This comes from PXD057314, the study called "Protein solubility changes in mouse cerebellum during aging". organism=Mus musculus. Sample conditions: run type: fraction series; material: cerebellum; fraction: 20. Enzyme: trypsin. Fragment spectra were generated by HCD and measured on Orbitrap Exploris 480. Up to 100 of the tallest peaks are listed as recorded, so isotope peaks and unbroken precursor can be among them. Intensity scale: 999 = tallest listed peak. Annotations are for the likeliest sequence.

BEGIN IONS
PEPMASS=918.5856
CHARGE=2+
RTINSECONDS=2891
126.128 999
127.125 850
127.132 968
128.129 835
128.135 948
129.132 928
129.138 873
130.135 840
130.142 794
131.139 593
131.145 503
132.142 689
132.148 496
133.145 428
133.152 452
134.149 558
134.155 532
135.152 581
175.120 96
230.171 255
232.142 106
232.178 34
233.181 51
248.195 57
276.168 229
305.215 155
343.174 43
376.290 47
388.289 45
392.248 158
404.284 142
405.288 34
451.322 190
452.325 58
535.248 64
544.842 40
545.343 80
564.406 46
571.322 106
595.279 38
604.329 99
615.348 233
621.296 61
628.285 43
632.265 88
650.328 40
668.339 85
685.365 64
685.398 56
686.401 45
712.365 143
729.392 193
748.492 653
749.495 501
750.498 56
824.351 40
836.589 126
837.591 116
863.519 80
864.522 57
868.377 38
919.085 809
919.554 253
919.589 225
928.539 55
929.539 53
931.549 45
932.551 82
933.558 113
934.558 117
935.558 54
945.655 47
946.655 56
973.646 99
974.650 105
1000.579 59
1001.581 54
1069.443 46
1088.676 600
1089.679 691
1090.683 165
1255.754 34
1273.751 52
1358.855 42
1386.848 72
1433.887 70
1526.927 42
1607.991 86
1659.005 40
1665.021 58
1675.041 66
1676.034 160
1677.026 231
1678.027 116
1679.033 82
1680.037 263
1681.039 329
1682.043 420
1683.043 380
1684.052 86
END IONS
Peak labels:
ion	m/z
y1	451.32
y2	564.41
y4	748.49
y5	863.52
y6	1000.58
b1	404.28
b2	836.59
b3	973.65
b4	1088.68
b4++	544.84
a1	376.29
a3	945.66
int K[TMTpro]HD	685.40
intact tag	305.22
reporter	126.13
reporter	127.13
reporter	127.13
reporter	128.13
reporter	128.14
reporter	129.13
reporter	129.14
reporter	130.14
reporter	130.14
reporter	131.14
reporter	131.15
reporter	132.14
reporter	132.15
reporter	133.15
reporter	133.15
reporter	134.15
reporter	134.16
reporter	135.15
b1 13C	405.29
y1 13C	452.33
int K[TMTpro]HD 13C	686.40
y4 13C	749.50
y4 13C2	750.50
b2 13C	837.59
y5 13C	864.52
a3 13C	946.66
b3 13C	974.65
y6 13C	1001.58
b4 13C	1089.68
b4 13C2	1090.68
Ranked matches:
#1 [TMTpro]-VK[TMTpro]HDPSLK[TMTpro] | 0.99
Mods: a TMTpro tag on the N-terminus, a TMTpro tag on K2 and a TMTpro tag on K8; Molecular formula: C65[13C]21H145N15[15N]6O21; Theoretical neutral mass: 1835.1451 Da; Taxon: Mus musculus; Order not shown by the fragments: P5-S6